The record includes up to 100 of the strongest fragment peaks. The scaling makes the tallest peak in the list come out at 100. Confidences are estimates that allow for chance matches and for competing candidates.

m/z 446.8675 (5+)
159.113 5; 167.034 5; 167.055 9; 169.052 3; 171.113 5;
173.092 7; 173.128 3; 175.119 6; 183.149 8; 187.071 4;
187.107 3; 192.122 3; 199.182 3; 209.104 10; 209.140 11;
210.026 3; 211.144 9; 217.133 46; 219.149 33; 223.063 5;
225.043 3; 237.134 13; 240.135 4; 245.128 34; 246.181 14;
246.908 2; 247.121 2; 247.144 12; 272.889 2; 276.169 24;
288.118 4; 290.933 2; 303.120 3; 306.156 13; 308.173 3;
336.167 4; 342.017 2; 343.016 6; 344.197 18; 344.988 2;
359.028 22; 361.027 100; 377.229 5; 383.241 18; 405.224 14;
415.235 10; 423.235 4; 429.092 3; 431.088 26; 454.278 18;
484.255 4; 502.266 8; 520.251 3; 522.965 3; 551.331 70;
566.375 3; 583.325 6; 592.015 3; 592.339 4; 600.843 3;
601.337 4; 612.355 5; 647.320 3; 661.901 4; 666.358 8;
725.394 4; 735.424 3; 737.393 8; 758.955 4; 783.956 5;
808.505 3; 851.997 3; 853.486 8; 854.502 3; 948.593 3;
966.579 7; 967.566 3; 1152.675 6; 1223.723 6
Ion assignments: 246.181 = y2 | 383.241 = y3 | 192.122 = y3^2 | 454.278 = y4 | 551.331 = y5 | 276.169 = y5^2 | 666.358 = y6 | 737.393 = y7 | 758.955 = y14^2 | 851.997 = y16^2 | 592.015 = y17^3 | 211.144 = b2 | 183.149 = a2 | 288.118 = TAD internal | 306.156 = PAH internal | 308.173 = AHV internal | 344.197 = PFV internal | 405.224 = PAHV internal | 415.235 = PFVA internal | 502.266 = PFVAS internal | 601.337 = PFVASV internal
Potential peptides:
  IPFVASVLKRPLATADPAHVK: 0.99
Elemental formula: C104H172N28O26 | Precursor mass error: +0.6 ppm | Backbone bonds with an ion: 10 of 20 | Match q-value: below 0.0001 | From protein: Uncharacterized protein (LtaPh_1504100, A0A640KC04) | Protein's organism: Leishmania tarentolae | Precursor neutral mass: 2229.301 Da | Stretches of unproven order: I1-P2, F3-V4, S6-V7, L8-T14, V20-K21

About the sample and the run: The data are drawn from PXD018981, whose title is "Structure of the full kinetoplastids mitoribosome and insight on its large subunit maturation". Species in the dataset: Leishmania tarentolae and Trypanosoma cruzi cruzi. The peptides result from digestion with trypsin. Peptides were fragmented with HCD and the spectra were recorded on Q Exactive.